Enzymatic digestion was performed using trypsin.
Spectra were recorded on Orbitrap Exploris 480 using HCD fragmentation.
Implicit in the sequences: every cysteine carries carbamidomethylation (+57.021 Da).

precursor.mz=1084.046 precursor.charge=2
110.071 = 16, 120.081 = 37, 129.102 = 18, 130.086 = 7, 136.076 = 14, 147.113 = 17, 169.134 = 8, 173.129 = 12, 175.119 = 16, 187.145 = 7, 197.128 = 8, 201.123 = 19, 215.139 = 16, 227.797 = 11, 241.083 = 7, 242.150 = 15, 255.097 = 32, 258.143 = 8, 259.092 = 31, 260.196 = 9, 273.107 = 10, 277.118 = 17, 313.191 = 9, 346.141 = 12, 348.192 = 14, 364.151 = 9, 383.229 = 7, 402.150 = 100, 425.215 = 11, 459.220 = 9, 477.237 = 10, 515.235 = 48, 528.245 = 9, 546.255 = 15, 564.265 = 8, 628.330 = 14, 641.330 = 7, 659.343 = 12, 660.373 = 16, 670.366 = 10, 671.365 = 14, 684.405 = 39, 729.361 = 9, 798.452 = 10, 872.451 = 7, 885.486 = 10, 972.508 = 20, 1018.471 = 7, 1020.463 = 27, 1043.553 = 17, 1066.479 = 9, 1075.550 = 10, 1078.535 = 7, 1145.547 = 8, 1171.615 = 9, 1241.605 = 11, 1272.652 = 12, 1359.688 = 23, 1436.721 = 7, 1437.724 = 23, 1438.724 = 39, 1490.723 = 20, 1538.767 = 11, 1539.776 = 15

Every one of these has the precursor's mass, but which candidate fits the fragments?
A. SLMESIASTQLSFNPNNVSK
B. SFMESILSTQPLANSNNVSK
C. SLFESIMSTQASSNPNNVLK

Answer: C
How many b and y ions does each candidate match? 2 for A, 5 for B and 15 for C.

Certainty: 0.90
Assigned peaks:
120.081: F immonium
129.102: y1-H2O
130.086: y1-NH3
147.113: y1
173.129: a2
201.123: b2
260.196: y2
346.141: internal FES-H2O
348.192: b3
364.151: internal FES
425.215: internal PNNV
459.220: b4-H2O
477.237: b4
546.255: b5-H2O
564.265: b5
659.343: b6-H2O
684.405: y6
798.452: y7
885.486: y8
972.508: y9
1043.553: y10
1171.615: y11
1272.652: y12
1359.688: y13
1490.723: y14